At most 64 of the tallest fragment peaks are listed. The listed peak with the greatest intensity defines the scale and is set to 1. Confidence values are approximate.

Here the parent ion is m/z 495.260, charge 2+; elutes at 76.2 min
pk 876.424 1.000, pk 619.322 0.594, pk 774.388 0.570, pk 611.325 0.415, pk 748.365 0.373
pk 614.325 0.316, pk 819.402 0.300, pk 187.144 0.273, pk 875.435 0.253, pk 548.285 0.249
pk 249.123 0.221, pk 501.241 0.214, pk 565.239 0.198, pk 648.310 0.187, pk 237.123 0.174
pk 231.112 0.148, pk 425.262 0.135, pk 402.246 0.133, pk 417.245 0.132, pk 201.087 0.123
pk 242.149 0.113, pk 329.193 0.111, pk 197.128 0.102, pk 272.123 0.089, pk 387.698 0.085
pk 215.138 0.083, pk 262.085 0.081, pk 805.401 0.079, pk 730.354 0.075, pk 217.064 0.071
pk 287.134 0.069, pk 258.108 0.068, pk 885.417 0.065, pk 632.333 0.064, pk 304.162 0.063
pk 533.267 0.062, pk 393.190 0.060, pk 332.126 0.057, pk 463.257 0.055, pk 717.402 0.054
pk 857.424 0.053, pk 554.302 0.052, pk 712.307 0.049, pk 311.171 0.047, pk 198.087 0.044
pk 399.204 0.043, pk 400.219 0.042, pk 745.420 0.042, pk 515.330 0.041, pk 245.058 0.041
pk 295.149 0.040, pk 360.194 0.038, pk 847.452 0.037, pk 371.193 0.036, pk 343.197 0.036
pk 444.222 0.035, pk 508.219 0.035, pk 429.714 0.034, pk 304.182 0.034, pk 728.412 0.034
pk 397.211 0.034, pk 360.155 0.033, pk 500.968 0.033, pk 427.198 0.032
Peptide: LGAEAMIER
Conf.: very strong
Formula: C41H72N12O14S
Monoisotopic mass: 988.5012 Da
Matched intensity: 39%
Backbone bonds with an ion: 7 of 8
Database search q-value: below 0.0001
From protein: Geranylgeranyl diphosphate reductase (bchP, Q8KAB0)
Species: Chlorobaculum tepidum
Precursor neutral mass: 988.505 Da
Stretches of unproven order: E8-R9
Explained peaks: 304.162 y(2), 417.245 y(3), 548.285 y(4), 619.322 y(5), 748.365 y(6), 819.402 y(7), 876.424 y(8), 242.149 b(3), 371.193 b(4), 287.134 y(2)-NH3, 400.219 y(3)-NH3, 730.354 y(6)-H2O, 429.714 y(8)-H2O^2+, 343.197 a(4), 258.108 internal GAE, 272.123 internal AEA, 332.126 internal EAM
Probably mixed in: EFFGDAM(+15.99)R (2+, m/z 494.71): 393.190 y(3), 508.219 y(4), 565.239 y(5), 712.307 y(6)

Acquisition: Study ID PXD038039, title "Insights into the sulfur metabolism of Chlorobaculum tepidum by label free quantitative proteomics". Origin (species): Chlorobaculum tepidum TLS. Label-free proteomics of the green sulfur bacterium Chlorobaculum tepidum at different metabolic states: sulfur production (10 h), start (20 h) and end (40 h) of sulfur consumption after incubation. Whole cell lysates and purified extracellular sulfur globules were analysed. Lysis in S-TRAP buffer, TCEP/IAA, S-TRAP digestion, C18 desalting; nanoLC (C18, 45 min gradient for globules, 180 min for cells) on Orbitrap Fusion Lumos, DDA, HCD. Experimental condition: material: whole cell lysate; time: 40 hours post incubation. Digestion of the proteins employed trypsin. The experiment used HCD for fragmentation.